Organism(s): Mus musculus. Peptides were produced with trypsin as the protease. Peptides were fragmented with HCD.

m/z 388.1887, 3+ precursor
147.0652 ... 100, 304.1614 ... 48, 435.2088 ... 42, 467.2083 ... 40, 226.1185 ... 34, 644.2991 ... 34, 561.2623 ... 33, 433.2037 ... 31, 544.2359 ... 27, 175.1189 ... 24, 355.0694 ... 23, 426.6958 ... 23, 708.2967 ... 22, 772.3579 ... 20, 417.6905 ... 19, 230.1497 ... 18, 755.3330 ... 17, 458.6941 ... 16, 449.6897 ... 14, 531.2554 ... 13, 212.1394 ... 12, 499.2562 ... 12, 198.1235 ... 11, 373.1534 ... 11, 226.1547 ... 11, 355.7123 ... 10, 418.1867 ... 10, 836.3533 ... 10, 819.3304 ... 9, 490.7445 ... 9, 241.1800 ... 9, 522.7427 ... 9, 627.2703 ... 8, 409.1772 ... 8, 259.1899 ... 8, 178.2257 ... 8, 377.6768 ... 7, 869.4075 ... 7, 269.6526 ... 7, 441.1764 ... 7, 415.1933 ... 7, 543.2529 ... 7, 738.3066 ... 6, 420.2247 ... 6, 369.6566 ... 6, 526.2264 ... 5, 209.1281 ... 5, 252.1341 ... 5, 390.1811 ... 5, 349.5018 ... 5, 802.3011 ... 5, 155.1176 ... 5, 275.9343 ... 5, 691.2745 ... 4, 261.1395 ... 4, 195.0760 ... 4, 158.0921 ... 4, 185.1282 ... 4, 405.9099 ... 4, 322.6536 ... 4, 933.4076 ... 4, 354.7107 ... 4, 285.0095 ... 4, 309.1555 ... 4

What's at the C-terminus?
Arginine, R.

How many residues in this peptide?
9 residues in total.

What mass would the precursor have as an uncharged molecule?
1161.544 Da, the result of (m/z minus 1.00728) times 3.

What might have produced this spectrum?
- TKPQM(ox)QEER: very high

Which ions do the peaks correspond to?
158.0921 y1-NH3; 175.1189 y1; 212.1394 b2-H2O; 230.1497 b2; 304.1614 y2; 373.1534 int(PQM(ox)); 415.1933 y3-H2O; 433.2037 y3; 435.2088 y7-CH4SO^2; 458.6941 y7-NH3^2; 467.2083 y7^2; 499.2562 y8-CH4SO^2; 522.7427 y8-NH3^2; 531.2554 y8^2; 543.2529 y4-H2O; 544.2359 y4-NH3; 561.2623 y4; 644.2991 y5-CH4SO; 691.2745 y5-NH3; 708.2967 y5; 772.3579 y6-CH4SO; 819.3304 y6-NH3; 836.3533 y6; 869.4075 y7-CH4SO; 933.4076 y7

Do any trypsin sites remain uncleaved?
Missed sites: 0.

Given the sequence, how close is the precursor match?
Theory gives m/z 388.1889; the error is then -0.5 ppm.